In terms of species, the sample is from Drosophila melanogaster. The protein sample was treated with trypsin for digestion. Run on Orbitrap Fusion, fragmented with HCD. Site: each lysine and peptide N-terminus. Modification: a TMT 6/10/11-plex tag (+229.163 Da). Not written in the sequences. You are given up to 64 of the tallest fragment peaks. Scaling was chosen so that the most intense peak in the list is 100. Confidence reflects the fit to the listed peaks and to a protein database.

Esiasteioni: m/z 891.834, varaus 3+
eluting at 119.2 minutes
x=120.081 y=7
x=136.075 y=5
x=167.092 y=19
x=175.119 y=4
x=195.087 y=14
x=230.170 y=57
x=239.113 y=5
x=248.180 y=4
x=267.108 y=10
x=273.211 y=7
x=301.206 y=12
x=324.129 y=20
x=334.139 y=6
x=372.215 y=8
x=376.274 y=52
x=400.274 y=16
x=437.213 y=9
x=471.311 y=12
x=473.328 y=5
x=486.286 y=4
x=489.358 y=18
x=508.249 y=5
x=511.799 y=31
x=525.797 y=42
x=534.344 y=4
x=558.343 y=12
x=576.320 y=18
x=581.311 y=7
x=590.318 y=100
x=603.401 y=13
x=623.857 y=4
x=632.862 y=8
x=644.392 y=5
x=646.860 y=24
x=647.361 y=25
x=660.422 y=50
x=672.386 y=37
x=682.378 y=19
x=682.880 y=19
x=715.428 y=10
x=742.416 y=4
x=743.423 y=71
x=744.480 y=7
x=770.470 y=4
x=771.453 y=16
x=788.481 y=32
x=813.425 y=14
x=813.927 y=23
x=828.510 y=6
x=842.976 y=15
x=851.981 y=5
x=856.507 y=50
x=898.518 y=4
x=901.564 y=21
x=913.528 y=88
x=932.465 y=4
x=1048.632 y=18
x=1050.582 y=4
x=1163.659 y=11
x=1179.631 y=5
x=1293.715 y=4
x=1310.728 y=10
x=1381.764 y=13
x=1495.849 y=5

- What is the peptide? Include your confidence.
  AVASNAIGHEIAFDFLQGNIK - 0.99

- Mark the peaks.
  120.081 [immonium F], 167.092 [GH-CO internal], 195.087 [GH internal], 230.170 [intact tag], 239.113 [HE-CO internal], 267.108 [HE internal], 273.211 [a1], 301.206 [b1], 324.129 [GHE internal], 334.139 [AFD internal], 376.274 [y1], 400.274 [b2], 437.213 [IGHE internal], 471.311 [b3], 489.358 [y2], 525.797 [b9++], 558.343 [b4], 581.311 [b10-H2O++], 590.318 [b10++], 603.401 [y3], 644.392 [a5], 646.860 [b11++], 647.361 [b11++ iso1], 660.422 [y4], 672.386 [b5], 682.378 [b12++], 682.880 [b12++ iso1], 715.428 [a6], 743.423 [b6], 771.453 [y5-NH3], 788.481 [y5], 813.425 [b14++], 813.927 [b14++ iso1], 828.510 [a7], 856.507 [b7], 901.564 [y6], 913.528 [b8], 1048.632 [y7], 1050.582 [b9], 1163.659 [y8], 1179.631 [b10], 1310.728 [y9], 1381.764 [y10]

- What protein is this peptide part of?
  Uncharacterized protein, isoform D (BcDNA:GH07466, A0A0B4KH77), residues 1085 to 1105 (other genes whose proteins hold it: 2).

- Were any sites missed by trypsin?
  None.

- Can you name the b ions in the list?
  b1, b2, b3, b4, b5, b6, b7, b8, b9, b10, b11, b12 and b14.

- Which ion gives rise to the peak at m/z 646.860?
  m/z: 646.860 | Ion: b11++ | Description: the first 11 residues (AVASNAIGHEI), charge 2+